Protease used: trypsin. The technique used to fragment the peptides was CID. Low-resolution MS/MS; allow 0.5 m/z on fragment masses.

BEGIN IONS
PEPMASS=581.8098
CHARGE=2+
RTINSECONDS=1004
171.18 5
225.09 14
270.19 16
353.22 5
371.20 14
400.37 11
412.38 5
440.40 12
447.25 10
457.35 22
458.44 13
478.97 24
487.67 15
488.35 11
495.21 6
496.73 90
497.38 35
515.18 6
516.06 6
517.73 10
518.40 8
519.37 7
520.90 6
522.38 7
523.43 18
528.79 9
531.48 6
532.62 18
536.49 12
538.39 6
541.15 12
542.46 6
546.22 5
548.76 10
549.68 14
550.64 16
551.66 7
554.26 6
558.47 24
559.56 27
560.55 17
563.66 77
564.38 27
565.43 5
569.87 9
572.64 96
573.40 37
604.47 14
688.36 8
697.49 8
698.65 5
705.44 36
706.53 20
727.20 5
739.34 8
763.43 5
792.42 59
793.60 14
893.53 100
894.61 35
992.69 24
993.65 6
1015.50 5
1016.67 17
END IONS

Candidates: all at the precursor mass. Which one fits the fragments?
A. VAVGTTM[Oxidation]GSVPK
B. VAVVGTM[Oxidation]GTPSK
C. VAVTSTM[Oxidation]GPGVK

Answer: C
Ion types: b and y; matched: 9 for A, 8 for B and 18 for C.

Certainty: very high
Annotated peaks:
mz,ion
171.18,b2
270.19,b3
371.20,b4
400.37,y4
440.40,b5-H2O or y5-NH3
447.25,y9(2+)
457.35,y5
496.73,y10(2+)
531.48,a6
532.62,y11(2+)
559.56,b6
572.64,precursor-H2O(2+)
604.47,y6
688.36,b7-H2O or y7-NH3
705.44,y7
763.43,b8
792.42,y8
793.60,y8+i
893.53,y9
894.61,y9+i
992.69,y10
993.65,y10+i
1016.67,b11